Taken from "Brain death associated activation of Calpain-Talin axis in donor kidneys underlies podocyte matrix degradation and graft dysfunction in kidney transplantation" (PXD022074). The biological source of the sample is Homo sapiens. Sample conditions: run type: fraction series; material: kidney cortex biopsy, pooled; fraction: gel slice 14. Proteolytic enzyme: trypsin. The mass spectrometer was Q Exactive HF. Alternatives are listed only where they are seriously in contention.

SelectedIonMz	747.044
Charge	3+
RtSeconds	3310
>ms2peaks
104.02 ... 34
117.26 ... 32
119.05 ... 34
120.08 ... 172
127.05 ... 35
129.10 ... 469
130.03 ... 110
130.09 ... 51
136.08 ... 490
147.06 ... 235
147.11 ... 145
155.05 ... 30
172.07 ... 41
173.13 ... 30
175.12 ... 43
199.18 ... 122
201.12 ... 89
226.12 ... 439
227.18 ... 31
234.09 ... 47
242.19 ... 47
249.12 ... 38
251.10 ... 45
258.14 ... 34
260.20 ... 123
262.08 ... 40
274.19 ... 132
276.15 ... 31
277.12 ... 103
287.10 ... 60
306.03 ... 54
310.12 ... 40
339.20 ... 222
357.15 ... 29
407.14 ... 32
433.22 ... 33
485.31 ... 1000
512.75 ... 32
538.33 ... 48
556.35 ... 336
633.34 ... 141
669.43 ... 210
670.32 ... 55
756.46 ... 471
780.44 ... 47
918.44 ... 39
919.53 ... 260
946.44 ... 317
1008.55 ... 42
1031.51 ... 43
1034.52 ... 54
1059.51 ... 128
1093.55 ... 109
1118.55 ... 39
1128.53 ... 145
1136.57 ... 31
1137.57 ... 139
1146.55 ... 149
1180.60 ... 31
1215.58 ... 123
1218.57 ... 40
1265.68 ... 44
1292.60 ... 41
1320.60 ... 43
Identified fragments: 147.11 [y1+]; 260.20 [y2+]; 485.31 [y4+]; 556.35 [y5+]; 669.43 [y6+]; 756.46 [y7+]; 919.53 [y8+]; 1180.60 [y10+]; 1034.52 [y17++]; 172.07 [b2+]; 287.10 [b3+]; 670.32 [b6+]; 946.44 [b8+]; 1059.51 [b9+]; 1146.55 [b10+]; 1320.60 [b11+]; 129.10 [y1-H2O+]; 130.09 [y1-NH3+]; 242.19 [y2-H2O+]; 155.05 [b2-NH3+]; 1128.53 [b10-H2O+]; 918.44 [a8+]; 1118.55 [a10+]; 1292.60 [a11+]; 173.13 [LS-CO internal]; 201.12 [LS internal]; 226.12 [PQ internal]; 234.09 [SC[+71.0371]-CO internal]; 249.12 [FE-CO internal]; 251.10 [YS internal]; 262.08 [SC[+71.0371] internal]; 277.12 [FE internal]; 339.20 [PQI internal]; 433.22 [RFE internal]; 120.08 [F immonium]; 136.08 [Y immonium]
Peptide: GNDQVRFELSC[+71.0371]YSLAPQIK (confidence 90%)
Modified residues: propionamide on C11
Formula: C98H155N27O31S
Calculated monoisotopic mass: 2238.1103 Da
Explained intensity: 76%
Bonds covered: 13 of 18
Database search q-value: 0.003
Protein's organism: Homo sapiens
Neutral mass: 2238.110 Da